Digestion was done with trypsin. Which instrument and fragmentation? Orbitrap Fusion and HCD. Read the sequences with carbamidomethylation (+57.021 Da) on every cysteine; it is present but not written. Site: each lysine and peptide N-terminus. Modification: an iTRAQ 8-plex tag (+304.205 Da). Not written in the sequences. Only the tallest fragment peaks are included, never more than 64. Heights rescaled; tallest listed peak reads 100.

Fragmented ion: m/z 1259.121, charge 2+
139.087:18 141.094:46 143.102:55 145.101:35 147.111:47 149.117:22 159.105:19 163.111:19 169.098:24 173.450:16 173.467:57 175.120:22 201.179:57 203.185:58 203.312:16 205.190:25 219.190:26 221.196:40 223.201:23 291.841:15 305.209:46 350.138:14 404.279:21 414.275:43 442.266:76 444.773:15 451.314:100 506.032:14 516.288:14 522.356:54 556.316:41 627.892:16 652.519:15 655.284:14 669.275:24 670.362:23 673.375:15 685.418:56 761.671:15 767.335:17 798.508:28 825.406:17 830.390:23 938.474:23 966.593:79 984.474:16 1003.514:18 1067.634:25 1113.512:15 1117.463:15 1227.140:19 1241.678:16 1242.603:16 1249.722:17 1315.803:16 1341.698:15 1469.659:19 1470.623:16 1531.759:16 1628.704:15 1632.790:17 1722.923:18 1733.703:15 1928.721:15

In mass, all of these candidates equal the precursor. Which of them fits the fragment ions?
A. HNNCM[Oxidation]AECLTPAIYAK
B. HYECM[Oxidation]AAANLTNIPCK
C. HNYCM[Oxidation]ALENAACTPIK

The answer is A, HNNCM[Oxidation]AECLTPAIYAK. The b and y ion matches total 11 for A, 2 for B and 3 for C.

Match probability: 99%
Peak identities: a1 414.275; b1 442.266; y1 451.314; y2 522.356; b2 556.316; b8++ 669.275; b3 670.362; y3 685.418; b10-H2O++ 767.335; y4 798.508; b4 830.390; y6 966.593; y7 1067.634; b7-CH4SO 1113.512; p-CH4SO++ 1227.140